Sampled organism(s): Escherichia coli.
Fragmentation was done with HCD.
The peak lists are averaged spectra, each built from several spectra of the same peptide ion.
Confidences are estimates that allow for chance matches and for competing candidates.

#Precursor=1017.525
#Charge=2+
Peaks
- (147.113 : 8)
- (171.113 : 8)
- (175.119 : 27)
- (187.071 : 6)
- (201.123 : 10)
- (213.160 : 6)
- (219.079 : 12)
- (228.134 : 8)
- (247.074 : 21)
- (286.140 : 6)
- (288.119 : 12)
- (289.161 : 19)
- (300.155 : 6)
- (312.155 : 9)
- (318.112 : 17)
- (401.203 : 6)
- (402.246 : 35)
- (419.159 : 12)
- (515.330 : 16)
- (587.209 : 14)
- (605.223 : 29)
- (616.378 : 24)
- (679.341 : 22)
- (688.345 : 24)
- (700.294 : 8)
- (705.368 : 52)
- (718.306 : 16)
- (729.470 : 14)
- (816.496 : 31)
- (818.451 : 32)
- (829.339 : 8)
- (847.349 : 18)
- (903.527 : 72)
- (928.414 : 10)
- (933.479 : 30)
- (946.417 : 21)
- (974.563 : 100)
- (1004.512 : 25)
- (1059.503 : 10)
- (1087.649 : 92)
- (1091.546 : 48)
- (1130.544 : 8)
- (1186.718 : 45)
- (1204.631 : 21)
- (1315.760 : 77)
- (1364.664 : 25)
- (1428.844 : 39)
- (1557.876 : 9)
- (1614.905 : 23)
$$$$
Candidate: DMATGEIEVLASSLTIIN(deam)R
Confidence in the match: almost certain
Molecular formula: C86H148N22O32S
Protein match: Aspartate--tRNA ligase (aspS, P21889)
Ion assignments: {"y(1)": 175.119, "a(2)": 219.079, "b(2)": 247.074, "b(3)": 318.112, "b(4)": 419.159, "b(6)-H2O": 587.209, "b(6)": 605.223, "b(7)-H2O": 700.294, "b(7)": 718.306, "b(8)-H2O": 829.339, "b(8)": 847.349, "b(9)-H2O": 928.414, "b(9)": 946.417, "b(10)": 1059.503, "b(11)": 1130.544}